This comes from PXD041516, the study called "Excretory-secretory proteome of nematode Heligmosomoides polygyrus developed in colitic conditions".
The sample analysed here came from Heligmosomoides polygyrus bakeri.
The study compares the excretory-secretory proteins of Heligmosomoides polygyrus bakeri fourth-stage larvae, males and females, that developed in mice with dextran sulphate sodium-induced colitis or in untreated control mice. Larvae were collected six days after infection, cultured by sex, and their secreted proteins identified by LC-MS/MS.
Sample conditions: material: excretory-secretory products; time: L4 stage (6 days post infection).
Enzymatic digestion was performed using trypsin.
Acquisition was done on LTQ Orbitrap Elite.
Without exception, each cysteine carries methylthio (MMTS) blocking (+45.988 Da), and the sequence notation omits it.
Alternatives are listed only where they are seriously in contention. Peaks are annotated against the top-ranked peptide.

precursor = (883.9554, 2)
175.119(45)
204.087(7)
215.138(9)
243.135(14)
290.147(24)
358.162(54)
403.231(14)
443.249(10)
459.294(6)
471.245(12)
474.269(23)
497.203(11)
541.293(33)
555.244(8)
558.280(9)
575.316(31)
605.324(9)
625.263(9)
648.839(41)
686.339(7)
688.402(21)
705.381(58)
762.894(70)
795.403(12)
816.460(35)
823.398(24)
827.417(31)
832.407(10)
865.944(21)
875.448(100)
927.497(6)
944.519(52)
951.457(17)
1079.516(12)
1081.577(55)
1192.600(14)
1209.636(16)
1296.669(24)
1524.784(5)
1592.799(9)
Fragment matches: 175.119 (y1), 290.147 (y2), 403.231 (y3), 474.269 (y4), 575.316 (y5), 688.402 (y6), 816.460 (y7), 944.519 (y8), 1081.577 (y9), 541.293 (y9²⁺), 1209.636 (y10), 605.324 (y10²⁺), 1296.669 (y11), 648.839 (y11²⁺), 705.381 (y12²⁺), 1524.784 (y13), 762.894 (y13²⁺), 827.417 (y14²⁺), 243.135 (b2), 358.162 (b3), 471.245 (b4), 558.280 (b5), 686.339 (b6), 823.398 (b7), 951.457 (b8), 1079.516 (b9), 1192.600 (b10), 1592.799 (b14), 927.497 (y8-NH3), 215.138 (a2), 443.249 (a4), 795.403 (a7), 875.448 (parent-NH3²⁺)
Best match: IEDLSQHQQLTAIDR, probability 99%
Elemental formula: C74H123N23O27; Explained intensity: 92%; Cleavages seen: 14 of 14; Measured neutral mass: 1765.896 Da